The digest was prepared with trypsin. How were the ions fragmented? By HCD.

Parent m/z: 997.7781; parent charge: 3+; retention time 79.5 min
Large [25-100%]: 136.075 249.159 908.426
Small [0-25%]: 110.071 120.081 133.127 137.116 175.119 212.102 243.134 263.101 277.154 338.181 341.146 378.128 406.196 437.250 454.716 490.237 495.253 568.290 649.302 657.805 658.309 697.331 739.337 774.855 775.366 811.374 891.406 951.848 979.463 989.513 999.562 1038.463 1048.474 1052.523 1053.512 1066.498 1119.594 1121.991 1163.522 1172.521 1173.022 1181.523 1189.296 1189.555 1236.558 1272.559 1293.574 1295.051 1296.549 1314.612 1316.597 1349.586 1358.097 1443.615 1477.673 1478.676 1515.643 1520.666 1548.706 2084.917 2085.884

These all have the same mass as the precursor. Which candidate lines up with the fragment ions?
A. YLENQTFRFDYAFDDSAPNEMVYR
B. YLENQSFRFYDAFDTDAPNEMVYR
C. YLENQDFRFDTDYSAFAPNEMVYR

A. b and y ions with a match: 28 for A, 16 for B and 17 for C.

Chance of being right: 99%
Ions assigned: 908.426 y7 | 136.075 imm Y | 249.159 a2 | 454.716 y7++ | 120.081 imm F | 1296.549 y11 | 1066.498 y9 | 979.463 y8 | 1181.523 y10 | 277.154 b2 | 1443.615 y12 | 1548.706 b12 | 1314.612 b10 | 338.181 y2 | 568.290 y4 | 811.374 y6 | 1173.022 y19++ isotope | 1358.097 y22++ | 1052.523 b8 | 1478.676 b11 isotope | 658.309 b10++ isotope | 175.119 y1 | 1477.673 b11 | 437.250 y3 | 212.102 int(PN) | 697.331 y5 | 1293.574 y21++ | 657.805 b10++ | 406.196 b3 | 774.855 b12++ | 263.101 int(FD) | 1349.586 y22-NH3++ | 739.337 b11++ | 341.146 int(PNE) | 378.128 int(FDD) | 891.406 y7-NH3 | 1172.521 y19++ | 243.134 int(LE) | 490.237 y8++ | 649.302 b10-NH3++ | 1236.558 y20++ | 1121.991 y18++ | 1163.522 y10-H2O